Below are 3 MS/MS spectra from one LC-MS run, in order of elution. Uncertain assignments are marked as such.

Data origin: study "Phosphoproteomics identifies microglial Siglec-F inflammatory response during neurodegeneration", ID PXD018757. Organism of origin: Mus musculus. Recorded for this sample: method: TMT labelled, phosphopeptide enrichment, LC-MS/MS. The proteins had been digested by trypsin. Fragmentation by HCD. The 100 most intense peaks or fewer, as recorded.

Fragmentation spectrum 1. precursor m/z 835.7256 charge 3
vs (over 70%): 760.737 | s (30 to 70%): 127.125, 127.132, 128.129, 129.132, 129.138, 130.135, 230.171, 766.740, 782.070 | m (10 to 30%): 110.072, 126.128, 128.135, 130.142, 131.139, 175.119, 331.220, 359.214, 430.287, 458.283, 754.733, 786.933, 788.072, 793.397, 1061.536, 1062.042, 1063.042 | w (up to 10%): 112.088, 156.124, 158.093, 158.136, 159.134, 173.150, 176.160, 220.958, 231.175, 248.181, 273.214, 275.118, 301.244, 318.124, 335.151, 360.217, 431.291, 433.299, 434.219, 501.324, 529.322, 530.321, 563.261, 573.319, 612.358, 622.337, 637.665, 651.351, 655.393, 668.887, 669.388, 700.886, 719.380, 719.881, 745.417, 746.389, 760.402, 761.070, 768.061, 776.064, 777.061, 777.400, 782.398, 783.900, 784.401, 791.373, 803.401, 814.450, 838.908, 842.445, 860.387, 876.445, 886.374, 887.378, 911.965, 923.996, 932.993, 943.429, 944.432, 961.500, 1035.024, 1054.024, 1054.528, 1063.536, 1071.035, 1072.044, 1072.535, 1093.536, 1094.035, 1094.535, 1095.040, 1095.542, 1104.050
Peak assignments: 175.119 is y1, 335.151 is y2, 434.219 is y3, 563.261 is y4, 791.373 is y6, 359.214 is b1, 458.283 is b2, 529.322 is b3, 700.886 is b8^2+, 158.093 is y1-NH3, 318.124 is y2-NH3, 612.358 is b4-CH4SO, 842.445 is b6-CH4SO, 331.220 is a1, 430.287 is a2, 501.324 is a3, 110.072 is immonium H, 112.088 is immonium R-NH3, 230.171 is tag ion, 126.128 is reporter ion, 127.125 is reporter ion, 127.132 is reporter ion, 128.129 is reporter ion, 128.135 is reporter ion, 129.132 is reporter ion, 129.138 is reporter ion, 130.135 is reporter ion, 130.142 is reporter ion, 131.139 is reporter ion, 231.175 is tag ion M+1, 360.217 is b1 M+1, 431.291 is a2 M+1, 530.321 is b3 M+1
Proposed sequence: [TMT6plex]-EVAM[Oxidation]TEHK[TMT6plex]M[Oxidation]S[Phospho]VEEVC[Carbamidomethyl]R - 95%
Molecular formula: C94[13C]8H172N25[15N]2O37PS3; Theoretical neutral mass: 2504.1516 Da; Protein: Sodium/potassium-transporting ATPase subunit alpha-3 (Atp1a3, Q6PIC6); Protein positions: 28-43

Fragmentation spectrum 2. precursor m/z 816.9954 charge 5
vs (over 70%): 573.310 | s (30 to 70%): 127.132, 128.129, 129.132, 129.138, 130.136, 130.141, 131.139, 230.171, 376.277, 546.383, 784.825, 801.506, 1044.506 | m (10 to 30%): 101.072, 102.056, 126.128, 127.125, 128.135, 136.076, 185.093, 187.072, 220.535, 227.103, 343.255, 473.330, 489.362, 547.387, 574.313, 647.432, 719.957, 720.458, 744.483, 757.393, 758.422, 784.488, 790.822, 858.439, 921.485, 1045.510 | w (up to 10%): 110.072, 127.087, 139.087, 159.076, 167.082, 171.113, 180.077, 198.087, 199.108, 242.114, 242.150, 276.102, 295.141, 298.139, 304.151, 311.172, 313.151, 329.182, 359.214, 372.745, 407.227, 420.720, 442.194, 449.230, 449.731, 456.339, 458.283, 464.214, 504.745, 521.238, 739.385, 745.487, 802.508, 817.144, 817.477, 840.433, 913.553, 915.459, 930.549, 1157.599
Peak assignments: 376.277 is y1, 489.362 is y2, 546.383 is y3, 647.432 is y4, 744.483 is y5, 372.745 is y5^2+, 801.506 is y6, 930.549 is y7, 359.214 is b1, 458.283 is b2, 573.310 is b3, 757.393 is b5, 858.439 is b6, 915.459 is b7, 1044.506 is b8, 1157.599 is b9, 739.385 is b5-H2O, 840.433 is b6-H2O, 159.076 is int(TG), 167.082 is int(PS-H2O), 171.113 is int(GL), 185.093 is int(PS), 187.072 is int(GE), 199.108 is int(PT), 227.103 is int(PE), 242.114 is int(GPS), 242.150 is int(LQ), 276.102 is int(QM[Oxidation]), 295.141 is int(PSQ-H2O), 313.151 is int(PSQ), 442.194 is int(PSQE), 101.072 is immonium Q, 102.056 is immonium E, 230.171 is tag ion, 126.128 is reporter ion, 127.125 is reporter ion, 127.132 is reporter ion, 128.129 is reporter ion, 128.135 is reporter ion, 129.132 is reporter ion, 129.138 is reporter ion, 130.136 is reporter ion, 130.141 is reporter ion, 131.139 is reporter ion, 547.387 is y3 M+1, 574.313 is b3 M+1, 745.487 is y5 M+1, 802.508 is y6 M+1, 1045.510 is b8 M+1
Proposed sequence: [TMT6plex]-EVDPSTGELQS[Phospho]LQM[Oxidation]PESEGPSSLDPSQEGPTGLK[TMT6plex] - 40%; else [TMT6plex]-EVDPSTGELQSLQM[Oxidation]PES[Phospho]EGPSSLDPSQEGPTGLK[TMT6plex] - 15%; else [TMT6plex]-EVDPSTGELQSLQM[Oxidation]PESEGPSSLDPS[Phospho]QEGPTGLK[TMT6plex] - 10%; else [TMT6plex]-EVDPSTGELQSLQM[Oxidation]PESEGPS[Phospho]SLDPSQEGPTGLK[TMT6plex] - 10%; else something else - 25%
Too few site-determining ions to place the modification firmly.

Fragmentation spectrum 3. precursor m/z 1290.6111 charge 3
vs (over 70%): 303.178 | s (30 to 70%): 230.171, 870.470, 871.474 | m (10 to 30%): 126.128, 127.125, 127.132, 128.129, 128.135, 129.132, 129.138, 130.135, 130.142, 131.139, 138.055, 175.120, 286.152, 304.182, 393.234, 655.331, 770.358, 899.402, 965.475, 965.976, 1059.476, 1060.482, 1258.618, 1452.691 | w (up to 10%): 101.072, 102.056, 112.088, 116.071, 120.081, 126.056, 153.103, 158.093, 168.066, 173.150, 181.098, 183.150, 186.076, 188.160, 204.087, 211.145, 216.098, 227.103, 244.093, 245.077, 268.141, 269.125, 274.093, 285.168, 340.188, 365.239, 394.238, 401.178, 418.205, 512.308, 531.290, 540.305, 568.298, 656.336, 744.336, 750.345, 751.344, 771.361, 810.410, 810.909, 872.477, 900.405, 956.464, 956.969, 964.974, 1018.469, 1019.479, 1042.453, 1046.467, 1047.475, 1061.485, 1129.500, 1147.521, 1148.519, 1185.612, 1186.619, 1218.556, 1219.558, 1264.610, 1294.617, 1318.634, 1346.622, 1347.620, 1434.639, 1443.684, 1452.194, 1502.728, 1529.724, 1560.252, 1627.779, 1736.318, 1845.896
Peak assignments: 175.120 is y1, 303.178 is y2, 418.205 is y3, 531.290 is y4, 870.470 is y7, 1185.612 is y10, 810.410 is y13^2+, 964.974 is y16^2+, 393.234 is b1, 540.305 is b2, 655.331 is b3, 770.358 is b4, 899.402 is b5, 1046.467 is b6, 1147.521 is b7, 1218.556 is b8, 1346.622 is b9, 158.093 is y1-NH3, 285.168 is y2-H2O, 286.152 is y2-NH3, 401.178 is y3-NH3, 956.464 is y16-NH3^2+, 1129.500 is b7-H2O, 1434.639 is b22-NH3^2+, 365.239 is a1, 512.308 is a2, 1018.469 is a6, 183.150 is int(PL-CO), 211.145 is int(PL), 216.098 is int(QS), 244.093 is int(DQ), 245.077 is int(DE), 340.188 is int(PLE), 568.298 is int(PLELD), 744.336 is int(PPDRYD), 101.072 is immonium Q, 102.056 is immonium E, 112.088 is immonium R-NH3, 120.081 is immonium F, 230.171 is tag ion, 126.128 is reporter ion, 127.125 is reporter ion, 127.132 is reporter ion, 128.129 is reporter ion, 128.135 is reporter ion, 129.132 is reporter ion, 129.138 is reporter ion, 130.135 is reporter ion, 130.142 is reporter ion, 131.139 is reporter ion, 304.182 is y2 M+1, 394.238 is b1 M+1, 656.336 is b3 M+1, 771.361 is b4 M+1, 810.909 is y13^2+ M+1, 871.474 is y7 M+1, 872.477 is y7 M+2, 900.405 is b5 M+1, 956.969 is y16-NH3^2+ M+1, 965.475 is y16^2+ M+1, 965.976 is y16^2+ M+2, 1019.479 is a6 M+1, 1047.475 is b6 M+1, 1148.519 is b7 M+1, 1186.619 is y10 M+1, 1219.558 is b8 M+1, 1347.620 is b9 M+1
Proposed sequence: [TMT6plex]-YFDDEFTAQSITIT[Phospho]PPDRYDSLDPLELDQR - 65%; else [TMT6plex]-YFDDEFTAQSIT[Phospho]ITPPDRYDSLDPLELDQR - 30%; else [TMT6plex]-YFDDEFTAQS[Phospho]ITITPPDRYDSLDPLELDQR - 5%
Too few site-determining ions to place the modification firmly.
Protein: RAC-beta serine/threonine-protein kinase (Akt2, Q60823); Protein positions: 438-467